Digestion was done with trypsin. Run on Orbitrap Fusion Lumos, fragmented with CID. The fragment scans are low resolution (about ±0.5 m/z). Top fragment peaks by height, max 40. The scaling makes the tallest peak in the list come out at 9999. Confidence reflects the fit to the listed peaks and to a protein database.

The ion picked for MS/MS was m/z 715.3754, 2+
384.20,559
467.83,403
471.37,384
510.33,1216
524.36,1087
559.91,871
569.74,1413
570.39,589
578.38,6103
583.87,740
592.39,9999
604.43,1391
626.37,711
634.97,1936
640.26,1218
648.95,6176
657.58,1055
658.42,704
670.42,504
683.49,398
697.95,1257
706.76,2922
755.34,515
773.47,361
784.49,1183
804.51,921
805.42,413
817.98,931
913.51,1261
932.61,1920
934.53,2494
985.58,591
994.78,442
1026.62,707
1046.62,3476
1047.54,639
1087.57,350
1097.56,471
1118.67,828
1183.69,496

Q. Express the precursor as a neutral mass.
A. Applying (m/z − 1.00728) × 2 yields 1428.736 Da.

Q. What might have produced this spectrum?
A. {"[+229.1629]-LQWFQNHLD": 0.99}

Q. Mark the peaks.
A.
384.20  y3
626.37  y5
773.47  y6
1087.57  y8
471.37  b2
657.58  b3
804.51  b4
932.61  b5
1046.62  b6
1183.69  b7
592.39  b7²⁺
648.95  b8²⁺
755.34  y6-H2O
706.76  prec-H2O²⁺
805.42  b4 iso1
1047.54  b6 iso1